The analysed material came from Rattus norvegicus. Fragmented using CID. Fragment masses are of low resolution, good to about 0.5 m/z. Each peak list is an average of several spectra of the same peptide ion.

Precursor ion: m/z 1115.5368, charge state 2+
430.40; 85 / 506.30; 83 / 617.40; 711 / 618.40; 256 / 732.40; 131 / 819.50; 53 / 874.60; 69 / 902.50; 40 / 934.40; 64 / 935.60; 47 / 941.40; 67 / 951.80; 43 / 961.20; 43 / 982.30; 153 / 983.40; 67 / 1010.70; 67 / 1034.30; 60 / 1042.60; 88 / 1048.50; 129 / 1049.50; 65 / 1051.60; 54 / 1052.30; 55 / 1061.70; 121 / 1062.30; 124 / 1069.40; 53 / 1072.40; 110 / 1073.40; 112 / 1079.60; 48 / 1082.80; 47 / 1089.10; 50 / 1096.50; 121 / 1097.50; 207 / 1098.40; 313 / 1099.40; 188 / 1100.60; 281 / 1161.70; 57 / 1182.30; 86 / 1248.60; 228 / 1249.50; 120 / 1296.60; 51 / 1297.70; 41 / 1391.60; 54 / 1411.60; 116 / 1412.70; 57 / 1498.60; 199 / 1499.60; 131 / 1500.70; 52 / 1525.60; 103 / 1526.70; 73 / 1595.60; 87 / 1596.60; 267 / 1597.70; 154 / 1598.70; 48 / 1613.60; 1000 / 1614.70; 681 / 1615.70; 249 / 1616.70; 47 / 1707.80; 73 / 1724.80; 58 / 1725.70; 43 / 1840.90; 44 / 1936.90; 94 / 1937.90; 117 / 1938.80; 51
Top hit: FKDDQANYSLNSDDPLIFK
Probability correct: 99%
Calculated mass: 2229.0590 Da
From protein: Adenosine deaminase (Ada, Q920P6)
Residues: 283-301
Species: Rattus norvegicus
Stretches of unproven order: F1-D4, Q5-A6, S12-D13, P15-I17, F18-K19
Assignments: 1613.60 = b14, 617.40 = y5, 1614.70 = b14 isotope, 1596.60 = b14-NH3 or y14, 618.40 = y5 isotope, 1248.60 = y11, 1498.60 = b13, 982.30 = b8, 732.40 = y6, 1499.60 = b13 isotope, 1048.50 = y9, 1249.50 = y11 isotope, 1937.90 = b17 isotope, 1411.60 = y12, 1525.60 = y13, 1936.90 = b17, 1595.60 = b14-H2O, 506.30 = b4, 1707.80 = y15-NH3, 1526.70 = y13 isotope, 983.40 = b8 isotope, 1049.50 = y9 isotope, 934.40 = y8, 1724.80 = y15, 1161.70 = y10, 1412.70 = y12 isotope, 1052.30 = b9-NH3, 819.50 = b7, 1069.40 = b9, 1296.60 = b11, 935.60 = y8 isotope, 1725.70 = y15 isotope, 1297.70 = b11 isotope